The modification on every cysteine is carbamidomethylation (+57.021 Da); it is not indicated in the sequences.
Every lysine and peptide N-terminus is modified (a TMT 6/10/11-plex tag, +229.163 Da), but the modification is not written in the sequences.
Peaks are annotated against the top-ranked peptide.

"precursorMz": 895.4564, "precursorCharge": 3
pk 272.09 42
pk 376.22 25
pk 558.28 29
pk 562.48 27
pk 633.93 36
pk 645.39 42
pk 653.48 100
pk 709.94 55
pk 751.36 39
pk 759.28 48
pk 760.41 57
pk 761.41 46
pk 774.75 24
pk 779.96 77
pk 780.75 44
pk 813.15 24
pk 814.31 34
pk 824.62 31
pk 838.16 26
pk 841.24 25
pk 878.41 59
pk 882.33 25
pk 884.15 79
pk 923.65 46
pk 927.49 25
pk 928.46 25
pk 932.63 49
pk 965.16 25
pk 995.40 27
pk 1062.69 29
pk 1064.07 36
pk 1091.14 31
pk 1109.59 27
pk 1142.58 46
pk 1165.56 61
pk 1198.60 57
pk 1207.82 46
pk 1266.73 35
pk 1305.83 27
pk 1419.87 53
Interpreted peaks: y2 +PR = 272.09; y5 +ATN = 558.28; y6 +S = 645.39; y7 +N = 759.28; y11 = 1165.56; y12 +T = 1266.73; y12++ = 633.93; b5 = 814.31; b6 +L = 927.49; b8 +TN = 1142.58; b9 +Y = 1305.83; b11++ +LT = 760.41; b13++ +GA = 824.62; b14++ +D = 882.33; b17++ +YNS = 1064.07; b11-H2O++ = 751.36; b12-H2O++ = 779.96
Proposed sequence: VWIDALTNYLTGADYNSATNPR
Conf.: 90%
Calculated mass: 2683.3445 Da
Share of listed intensity explained: 42%
Bond coverage: 12 of 21
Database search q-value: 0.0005
Source protein: methionine--tRNA ligase (PAPYR_783, A0ABQ8UUG6)
Position in protein: 1251-1272
Taxon: Paratrimastix pyriformis
Neutral mass: 2683.347 Da
Cleavage: one end was not made by the enzyme

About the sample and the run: Source species: Paratrimastix pyriformis. Experimental condition: material: cells; tmt channels: differential centrifugation subcellular fractions (LOPIT). enzyme=trypsin. The measurements used Orbitrap Fusion as the mass spectrometer and CID for fragmentation. Expect fragment mass errors of up to 0.5 m/z.